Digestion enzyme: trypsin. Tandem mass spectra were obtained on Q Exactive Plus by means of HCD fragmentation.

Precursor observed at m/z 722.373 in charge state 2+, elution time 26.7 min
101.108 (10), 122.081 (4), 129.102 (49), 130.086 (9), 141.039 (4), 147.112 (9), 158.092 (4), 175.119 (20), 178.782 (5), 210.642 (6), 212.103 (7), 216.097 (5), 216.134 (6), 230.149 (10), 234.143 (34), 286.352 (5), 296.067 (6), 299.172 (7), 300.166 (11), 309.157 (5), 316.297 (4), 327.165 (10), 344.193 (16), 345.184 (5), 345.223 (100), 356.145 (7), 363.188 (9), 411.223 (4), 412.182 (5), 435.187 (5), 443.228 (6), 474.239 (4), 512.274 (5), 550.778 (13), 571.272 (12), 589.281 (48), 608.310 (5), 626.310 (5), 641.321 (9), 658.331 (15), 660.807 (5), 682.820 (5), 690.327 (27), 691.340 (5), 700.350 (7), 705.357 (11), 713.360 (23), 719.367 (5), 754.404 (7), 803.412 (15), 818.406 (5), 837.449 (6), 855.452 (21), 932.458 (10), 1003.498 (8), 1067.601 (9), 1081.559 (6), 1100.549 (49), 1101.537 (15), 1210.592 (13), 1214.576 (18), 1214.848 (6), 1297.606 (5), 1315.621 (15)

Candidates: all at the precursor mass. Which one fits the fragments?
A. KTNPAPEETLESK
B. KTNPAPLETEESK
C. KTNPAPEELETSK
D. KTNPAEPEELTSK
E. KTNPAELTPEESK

E. Matched b and y ion counts: 16 for A, 16 for B, 14 for C, 16 for D and 22 for E.

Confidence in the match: 99%
Peak annotations:
101.108	a1
129.102	y1-H2O
130.086	y1-NH3
147.112	y1
212.103	internal-NP
216.097	internal-TN
216.134	y2-H2O
230.149	b2
234.143	y2
327.165	b3-NH3
344.193	b3
345.184	y3-H2O
356.145	internal-PEE
363.188	y3
411.223	internal-PAEL
412.182	internal-NPAE
512.274	b5
550.778	y10++
571.272	y5-H2O
589.281	y5
641.321	b6
658.331	y12++
690.327	y6
713.360	precursor-H2O++
754.404	b7
803.412	y7
837.449	b8-H2O
855.452	b8
932.458	y8
1003.498	y9
1081.559	b10
1100.549	y10
1210.592	b11
1214.576	y11
1297.606	b12
1315.621	y12